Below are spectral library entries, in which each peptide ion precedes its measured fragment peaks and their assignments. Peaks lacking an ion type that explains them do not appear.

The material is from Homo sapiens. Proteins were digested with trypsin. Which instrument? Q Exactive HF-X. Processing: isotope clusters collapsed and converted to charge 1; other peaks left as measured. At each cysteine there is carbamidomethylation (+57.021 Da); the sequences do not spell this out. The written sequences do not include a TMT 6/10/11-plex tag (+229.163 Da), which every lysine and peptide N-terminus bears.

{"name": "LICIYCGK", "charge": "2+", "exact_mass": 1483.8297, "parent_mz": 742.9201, "mz": [136.08, 230.17, 315.26, 343.26, 376.28, 428.34, 433.30, 456.34, 588.38, 593.33, 616.37, 701.46, 729.46, 756.39, 869.48, 892.52, 1029.51, 1052.55, 1142.59, 1484.84], "RelativeIntensity": [53, 332, 77, 188, 43, 17, 54, 86, 20, 61, 82, 18, 55, 93, 34, 34, 95, 14, 78, 1000], "ann": ["imm(Y)", "intact tag", "a1", "b1", "y1", "a2", "y2", "b2", "a3", "y3", "b3", "a4", "b4", "y4", "y5", "b5", "y6", "b6", "y7", "prec"]}
Match probability: 0.99

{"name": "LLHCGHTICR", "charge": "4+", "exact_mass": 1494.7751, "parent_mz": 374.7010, "mz": [110.07, 112.09, 133.04, 158.09, 167.09, 175.12, 195.09, 230.17, 298.10, 315.26, 318.12, 335.15, 343.26, 355.12, 428.34, 448.23, 456.34, 531.27, 549.28, 565.40, 593.40, 668.33, 686.34, 725.35, 725.44, 743.36, 753.43, 810.45, 885.38, 903.39, 919.52, 947.51, 1022.44, 1030.55, 1040.46], "RelativeIntensity": [1000, 28, 98, 36, 58, 143, 44, 278, 38, 174, 103, 259, 458, 32, 49, 153, 312, 19, 146, 52, 100, 95, 47, 43, 39, 41, 41, 58, 49, 48, 277, 23, 39, 13, 13], "ann": ["imm(H)", "imm(R-NH3)", "imm(C(cam))", "y1-NH3", "internal GH-CO", "y1", "internal GH", "intact tag", "internal HC", "a1", "y2-NH3", "y2", "b1", "internal HCG", "a2", "y3", "b2", "y4-H2O", "y4", "a3", "b3", "y5-H2O", "y5", "y6-H2O", "a4", "y6", "b4", "b5", "y7-H2O", "y7", "a6", "b6", "y8-H2O", "b7-H2O", "y8"]}
Match probability: 0.99